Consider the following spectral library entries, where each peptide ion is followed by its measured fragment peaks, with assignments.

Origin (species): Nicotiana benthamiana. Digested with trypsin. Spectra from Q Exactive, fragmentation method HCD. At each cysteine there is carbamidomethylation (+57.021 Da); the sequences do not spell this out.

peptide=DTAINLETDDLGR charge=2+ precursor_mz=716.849
196.902 11
199.071 36 b2-H2O+
217.081 10 b2+
228.134 9 internal IN
268.269 10
270.109 60 b3-H2O+
288.118 32 b3+
340.223 13
376.223 10
401.204 12 b4+
676.326 31 y6+
700.398 18
756.762 11
787.354 15 y7-H2O+
805.372 41 y7+
918.451 30 y8+
1015.473 13 y9-NH3+
1032.497 100 y9+
1145.584 16 y10+
Estimated probability: 99%

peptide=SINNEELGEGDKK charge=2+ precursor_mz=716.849
169.134 5
173.129 100 a2+
184.071 5
197.129 6
201.123 24 b2+
204.135 7
212.067 6
229.093 14 internal NN
258.144 5
275.172 10
275.208 25 y2+
315.166 9 b3+
325.187 8
341.110 5
358.135 6 internal NNE
447.257 15 y4+
471.295 31
472.295 48
508.253 7
558.250 6 b5+
571.343 8
576.298 6 y5+
608.283 12 y11-NH3++
608.776 6
616.791 31 y11++
633.321 36 y6+
699.841 7
707.847 5 parent-H2O++
708.340 17 parent-NH3++
746.402 33 y7+
857.435 8 y8-H2O+
875.447 34 y8+
986.486 8 y9-H2O+
1004.487 25 y9+
1101.504 5 y10-NH3+
1118.526 25 y10+
1119.543 14
1198.535 5
1215.547 20 y11-NH3+
1232.578 46 y11+
Estimated probability: 99%